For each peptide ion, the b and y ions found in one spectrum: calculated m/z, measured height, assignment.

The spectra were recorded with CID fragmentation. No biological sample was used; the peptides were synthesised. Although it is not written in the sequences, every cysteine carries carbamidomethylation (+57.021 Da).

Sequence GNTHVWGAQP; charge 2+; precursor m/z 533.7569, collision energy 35
172.072=1 "b2"
244.129=4 "y2"
255.127=1 "b5^2"
273.119=1 "b3"
315.166=1 "y3"
348.167=1 "b6^2"
372.188=2 "y4"
376.677=1 "b7^2"
397.701=1 "y7^2"
410.178=1 "b4"
412.196=3 "b8^2"
448.225=1 "y8^2"
476.225=79 "b9^2"
505.246=1 "y9^2"
509.247=5 "b5"
558.267=3 "y5"
657.336=1 "y6"
695.326=9 "b6"
752.347=2 "b7"
794.394=1 "y7"
823.385=22 "b8"
895.442=1 "y8"
951.443=100 "b9"

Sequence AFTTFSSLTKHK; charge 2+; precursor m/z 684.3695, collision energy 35
219.113=11 "b2"
284.172=39 "y2"
320.160=9 "b3"
357.219=7 "y6^2"
412.267=23 "y3"
421.208=10 "b4"
474.269=15 "y8^2"
513.314=25 "y4"
524.793=33 "y9^2"
568.277=16 "b5"
575.317=100 "y10^2"
611.317=41 "b11^2"
626.398=42 "y5"
648.851=54 "y11^2"
713.430=49 "y6"
742.341=12 "b7"
800.462=90 "y7"
855.425=6 "b8"
947.531=66 "y8"
956.472=16 "b9"
1048.579=44 "y9"
1084.567=19 "b10"
1149.626=26 "y10"
1221.626=16 "b11"

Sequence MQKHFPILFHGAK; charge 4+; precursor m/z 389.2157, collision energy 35
138.082=1 "y4^3"
138.089=1 "y3^2"
147.113=2 "y1"
187.104=1 "y5^3"
206.619=3 "y4^2"
218.150=1 "y2"
224.799=1 "y6^3"
257.132=1 "b6^3"
260.106=8 "b2"
262.494=2 "y7^3"
263.134=4 "b4^2"
275.171=11 "y3"
280.153=1 "y5^2"
294.827=30 "b7^3"
294.845=30 "y8^3"
332.521=1 "b8^3"
336.668=37 "b5^2"
336.695=37 "y6^2"
343.868=23 "y9^3"
381.544=2 "b9^3"
385.194=1 "b6^2"
389.554=1 "y10^3"
393.237=2 "y7^2"
412.230=6 "y4"
441.736=100 "b7^2"
441.763=100 "y8^2"
446.238=5 "b11^3"
469.917=16 "b12^3"
474.938=11 "y12^3"
498.278=7 "b8^2"
515.298=12 "y9^2"
525.260=6 "b4"
559.299=10 "y5"
571.813=12 "b9^2"
583.827=6 "y10^2"
640.342=1 "b10^2"
647.875=1 "y11^2"
668.853=1 "b11^2"
672.329=28 "b5"
672.383=28 "y6"
704.371=1 "b12^2"
769.381=1 "b6"
785.467=3 "y7"
882.465=2 "b7"
882.520=2 "y8"
1029.588=1 "y9"

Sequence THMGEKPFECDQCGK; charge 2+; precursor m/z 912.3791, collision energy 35
364.165=5 "y3"
370.154=15 "b3"
391.187=1 "b7^2"
427.176=2 "b4"
492.223=11 "y4"
529.242=1 "b9^2"
556.218=23 "b5"
607.250=5 "y5"
609.258=1 "b10^2"
666.771=5 "b11^2"
684.313=27 "b6"
699.295=1 "y11^2"
727.806=3 "y12^2"
730.800=2 "b12^2"
767.281=16 "y6"
781.366=2 "b7"
793.326=41 "y13^2"
810.816=5 "b13^2"
839.326=7 "b14^2"
861.855=8 "y14^2"
896.324=11 "y7"
928.435=5 "b8"
1043.392=3 "y8"
1057.477=12 "b9"
1140.445=100 "y9"
1217.508=4 "b10"
1268.540=21 "y10"
1332.535=34 "b11"
1397.582=3 "y11"
1454.604=24 "y12"
1460.593=7 "b12"
1585.644=17 "y13"
1620.624=2 "b13"
1677.645=1 "b14"

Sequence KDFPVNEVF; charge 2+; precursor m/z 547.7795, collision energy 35
166.086=100 "y1"
244.129=8 "b2"
265.155=41 "y2"
294.163=4 "b5^2"
351.184=2 "b6^2"
391.198=80 "b3"
394.197=18 "y3"
488.250=15 "b4"
508.240=30 "y4"
587.319=26 "b5"
607.309=5 "y5"
701.362=18 "b6"
704.361=40 "y6"
830.404=44 "b7"
851.430=5 "y7"
929.473=75 "b8"
966.457=1 "y8"

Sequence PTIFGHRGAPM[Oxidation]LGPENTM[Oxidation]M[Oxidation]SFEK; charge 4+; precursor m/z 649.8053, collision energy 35
199.108=1 "b2"
212.116=1 "y3^2"
276.155=5 "y2"
289.493=1 "b8^3"
312.192=2 "b3"
313.172=2 "b9^3"
327.174=1 "b6^2"
329.149=1 "y5^2"
402.667=3 "y6^2"
405.224=5 "b7^2"
423.224=7 "y3"
432.229=4 "b12^3"
451.236=24 "b13^3"
453.191=26 "y7^2"
459.260=4 "b4"
469.254=15 "b9^2"
483.587=5 "b14^3"
510.212=28 "y8^2"
510.256=28 "y4"
516.282=4 "b5"
526.601=32 "b15^3"
564.616=48 "b16^3"
591.298=29 "b11^2"
598.298=67 "b17^3"
623.260=100 "y10^2"
653.341=1 "b6"
657.291=15 "y5"
676.351=55 "b13^2"
694.313=1 "y18^3"
696.322=17 "b19^3"
708.313=11 "y12^2"
713.320=5 "y19^3"
724.877=4 "b14^2"
725.332=8 "b20^3"
762.343=4 "y20^3"
774.355=10 "b21^3"
781.830=3 "y13^2"
789.398=53 "b15^2"
800.038=4 "y21^3"
804.327=30 "y6"
809.442=7 "b7"
817.369=47 "b22^3"
830.357=6 "y14^2"
833.720=4 "y22^3"
846.420=48 "b16^2"
865.875=2 "y15^2"
866.463=7 "b8"
894.386=2 "y16^2"
905.374=14 "y7"
937.500=8 "b9"
970.461=1 "b18^2"
972.437=1 "y17^2"
1019.417=7 "y8"
1069.477=3 "y19^2"
1087.495=1 "b20^2"
1148.460=1 "y9"
1199.553=1 "y21^2"
1245.513=4 "y10"
1302.534=1 "y11"
1351.694=1 "b13"

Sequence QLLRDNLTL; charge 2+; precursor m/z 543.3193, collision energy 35
233.150=37 "y2"
242.150=6 "b2"
256.171=1 "b4^2"
346.234=2 "y3"
355.234=5 "b3"
366.206=1 "y6^2"
370.706=1 "b6^2"
422.748=1 "y7^2"
427.248=15 "b7^2"
460.277=30 "y4"
477.772=100 "b8^2"
479.290=1 "y8^2"
511.335=5 "b4"
575.304=2 "y5"
626.362=5 "b5"
731.405=9 "y6"
740.405=4 "b6"
844.489=17 "y7"
853.489=43 "b7"
954.537=4 "b8"
957.573=1 "y8"

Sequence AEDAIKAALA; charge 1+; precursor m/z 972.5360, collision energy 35
316.114=3 "b3"
387.151=6 "b4"
473.308=6 "y5"
500.235=13 "b5"
586.392=3 "y6"
628.330=4 "b6"
657.429=3 "y7"
699.367=26 "b7"
770.404=42 "b8"
772.456=5 "y8"
883.488=100 "b9"
901.499=1 "y9"

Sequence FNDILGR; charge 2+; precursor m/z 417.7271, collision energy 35
175.119=10 "y1"
229.658=3 "y4^2"
232.140=28 "y2"
262.119=40 "b2"
287.171=1 "y5^2"
344.193=4 "y6^2"
345.224=86 "y3"
377.146=26 "b3"
458.309=28 "y4"
490.230=17 "b4"
573.336=100 "y5"
603.314=4 "b5"
660.335=1 "b6"
687.378=17 "y6"

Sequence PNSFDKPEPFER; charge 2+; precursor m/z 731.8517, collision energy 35
212.103=2 "b2"
299.135=6 "b3"
304.162=3 "y2"
446.203=4 "b4"
451.230=2 "y3"
458.214=1 "b8^2"
509.254=1 "y8^2"
548.283=38 "y4"
561.230=41 "b5"
580.275=1 "b10^2"
582.788=1 "y9^2"
626.304=22 "y10^2"
677.325=5 "y5"
683.325=15 "y11^2"
689.325=28 "b6"
774.378=100 "y6"
786.378=1 "b7"
902.473=54 "y7"
915.421=19 "b8"
1012.473=1 "b9"
1017.500=14 "y8"
1159.542=4 "b10"
1164.568=5 "y9"
1251.600=6 "y10"
1288.584=8 "b11"
1365.643=1 "y11"

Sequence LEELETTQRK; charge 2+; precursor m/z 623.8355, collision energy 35
243.134=36 "b2"
303.214=7 "y2"
317.188=3 "y5^2"
372.177=38 "b3"
381.709=5 "y6^2"
431.272=11 "y3"
438.251=15 "y7^2"
485.261=13 "b4"
502.772=100 "y8^2"
532.320=28 "y4"
550.783=3 "b9^2"
567.293=41 "y9^2"
633.368=63 "y5"
715.351=3 "b6"
762.410=75 "y6"
816.399=8 "b7"
875.495=42 "y7"
944.457=2 "b8"
1004.537=45 "y8"
1100.558=16 "b9"
1133.580=2 "y9"

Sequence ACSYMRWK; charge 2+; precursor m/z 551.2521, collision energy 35
232.075=15 "b2"
319.107=5 "b3"
333.192=7 "y2"
385.160=1 "b6^2"
392.202=3 "y5^2"
435.718=26 "y6^2"
478.199=3 "b7^2"
482.170=2 "b4"
489.293=17 "y3"
515.734=55 "y7^2"
613.211=1 "b5"
620.334=26 "y4"
769.312=16 "b6"
783.397=33 "y5"
870.429=100 "y6"
955.391=16 "b7"
1030.460=1 "y7"

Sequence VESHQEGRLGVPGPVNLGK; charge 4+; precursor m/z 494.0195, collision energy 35
147.113=1 "y1"
159.113=1 "y3^2"
204.134=2 "y2"
216.134=1 "y4^2"
227.108=1 "b4^2"
229.118=7 "b2"
291.138=1 "b5^2"
314.195=53 "y6^2"
316.150=1 "b3"
317.218=2 "y3"
342.706=1 "y7^2"
346.177=1 "b9^3"
365.184=1 "b10^3"
391.232=65 "y8^2"
398.207=8 "b11^3"
421.923=1 "y13^3"
430.558=1 "b12^3"
431.261=18 "y4"
440.766=1 "y9^2"
449.565=35 "b13^3"
453.209=2 "b4"
462.220=1 "b8^2"
481.916=2 "b14^3"
514.939=1 "b15^3"
518.762=1 "b9^2"
525.819=1 "y11^2"
530.330=13 "y5"
547.273=16 "b10^2"
552.953=1 "b16^3"
553.309=3 "y16^3"
581.268=1 "b5"
582.320=70 "y17^3"
590.648=2 "b17^3"
596.807=76 "b11^2"
603.870=1 "y12^2"
609.655=1 "b18^3"
627.382=23 "y6"
632.380=2 "y13^2"
645.333=1 "b12^2"
673.844=100 "b13^2"
684.404=13 "y7"
696.902=2 "y14^2"
710.310=1 "b6"
722.371=1 "b14^2"
760.931=3 "y15^2"
767.332=1 "b7"
771.905=2 "b15^2"
781.457=7 "y8"
828.926=2 "b16^2"
829.460=2 "y16^2"
885.468=1 "b17^2"
923.433=1 "b8"
937.498=1 "y18^2"
937.547=1 "y10"
1036.517=1 "b9"
1050.631=1 "y11"
1093.538=1 "b10"
1192.607=1 "b11"

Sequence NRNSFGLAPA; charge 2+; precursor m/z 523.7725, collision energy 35
187.108=46 "y2"
258.145=14 "y3"
271.151=1 "b2"
310.151=1 "b5^2"
371.229=1 "y4"
385.194=1 "b3"
395.204=1 "b7^2"
428.250=1 "y5"
430.722=8 "b8^2"
466.751=1 "y9^2"
472.226=1 "b4"
479.249=8 "b9^2"
575.319=1 "y6"
619.295=2 "b5"
662.351=1 "y7"
676.316=1 "b6"
776.394=1 "y8"
789.400=25 "b7"
860.437=100 "b8"
932.495=1 "y9"
957.490=1 "b9"